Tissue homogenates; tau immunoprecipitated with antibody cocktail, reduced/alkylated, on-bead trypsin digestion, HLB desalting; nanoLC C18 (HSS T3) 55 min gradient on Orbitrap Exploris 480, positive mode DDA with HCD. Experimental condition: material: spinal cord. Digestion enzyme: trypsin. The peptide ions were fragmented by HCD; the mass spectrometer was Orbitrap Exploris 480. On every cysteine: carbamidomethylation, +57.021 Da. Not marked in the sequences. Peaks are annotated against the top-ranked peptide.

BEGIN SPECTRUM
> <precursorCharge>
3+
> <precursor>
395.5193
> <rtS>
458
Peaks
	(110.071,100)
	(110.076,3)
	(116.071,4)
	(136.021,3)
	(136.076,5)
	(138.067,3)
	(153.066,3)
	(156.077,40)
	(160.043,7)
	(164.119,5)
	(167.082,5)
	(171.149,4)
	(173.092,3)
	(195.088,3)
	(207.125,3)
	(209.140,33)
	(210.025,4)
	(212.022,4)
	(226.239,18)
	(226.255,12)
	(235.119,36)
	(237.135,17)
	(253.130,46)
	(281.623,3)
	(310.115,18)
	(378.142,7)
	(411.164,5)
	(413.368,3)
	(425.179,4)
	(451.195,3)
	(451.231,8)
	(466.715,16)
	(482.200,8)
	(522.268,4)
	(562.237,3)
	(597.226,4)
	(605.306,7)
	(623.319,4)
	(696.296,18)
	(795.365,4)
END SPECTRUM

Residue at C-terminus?
H (histidine).

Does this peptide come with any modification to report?
No, none.

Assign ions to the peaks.
| m/z | ion |
|---|---|
| 156.077 | y1 |
| 253.130 | y2 |
| 425.179 | y4 |
| 562.237 | y5 |
| 281.623 | y5++ |
| 237.135 | b2 |
| 451.231 | b4 |
| 522.268 | b5 |
| 623.319 | b6 |
| 466.715 | b9++ |
| 138.067 | y1-H2O |
| 235.119 | y2-H2O |
| 605.306 | b6-H2O |
| 209.140 | a2 |
| 173.092 | internal-AT |
| 195.088 | internal-HG |
| 310.115 | internal-HGD |
| 411.164 | internal-THGD |
| 110.071 | immonium H |

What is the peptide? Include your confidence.
  HVVDATHGDPH | 99%

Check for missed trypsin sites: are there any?
No missed sites.

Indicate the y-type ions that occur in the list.
y1, y2, y4 and y5.

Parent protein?
Glutamyl endopeptidase (sspA, P0C1U8, Staphylococcus aureus), residues 119 to 129.

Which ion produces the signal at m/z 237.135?
It is b2 at m/z 237.135: the first 2 residues (HV), charge 1+.